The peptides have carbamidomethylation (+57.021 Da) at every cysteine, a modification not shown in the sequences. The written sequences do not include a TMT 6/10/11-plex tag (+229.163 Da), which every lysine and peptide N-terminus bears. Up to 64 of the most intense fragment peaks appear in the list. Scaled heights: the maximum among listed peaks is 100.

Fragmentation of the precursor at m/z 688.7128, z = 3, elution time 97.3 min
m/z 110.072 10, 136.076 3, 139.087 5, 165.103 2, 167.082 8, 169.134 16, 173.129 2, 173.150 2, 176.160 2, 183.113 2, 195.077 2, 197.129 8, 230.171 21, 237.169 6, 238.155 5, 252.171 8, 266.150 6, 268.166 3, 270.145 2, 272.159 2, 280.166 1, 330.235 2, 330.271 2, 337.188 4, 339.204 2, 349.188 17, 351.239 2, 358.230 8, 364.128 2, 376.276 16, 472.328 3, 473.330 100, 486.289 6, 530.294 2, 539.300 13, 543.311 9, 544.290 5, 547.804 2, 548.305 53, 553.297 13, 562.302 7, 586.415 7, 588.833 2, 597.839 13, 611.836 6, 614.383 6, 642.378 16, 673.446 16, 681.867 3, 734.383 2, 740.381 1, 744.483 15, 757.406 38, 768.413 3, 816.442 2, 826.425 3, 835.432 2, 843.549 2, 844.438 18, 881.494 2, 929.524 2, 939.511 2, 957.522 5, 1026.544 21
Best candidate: QQGVDSLS[Phospho]PVASLPK
Match probability: 99%
Bonds covered: 13 of 14 | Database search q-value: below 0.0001 | Observed mass: 2063.117 Da | Residues whose order the peaks leave open: S8-P9
Fragment assignments: 169.13 is int. PV-28, 197.13 is int. PV, 230.17 is cleaved tag, 237.17 is y2(2+), 268.17 is int. PVA, 272.16 is int. ASL, 330.24 is a1, 358.23 is b1, 364.13 is int. S[Phospho]PV, 376.28 is y1, 473.33 is y2, 486.29 is b2, 543.31 is b3, 586.42 is y3, 614.38 is a4, 642.38 is b4, 673.45 is y4, 740.38 is b5-17, 744.48 is y5, 757.41 is b5, 816.44 is a6, 826.43 is b6-18, 843.55 is y6, 844.44 is b6, 929.52 is a7, 939.51 is b7-18, 957.52 is b7, 1026.54 is b8-98

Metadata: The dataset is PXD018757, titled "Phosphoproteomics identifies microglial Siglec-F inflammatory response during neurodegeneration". The sample analysed here came from Mus musculus. Enzyme used for proteolysis: trypsin. For these spectra the fragmentation method was HCD.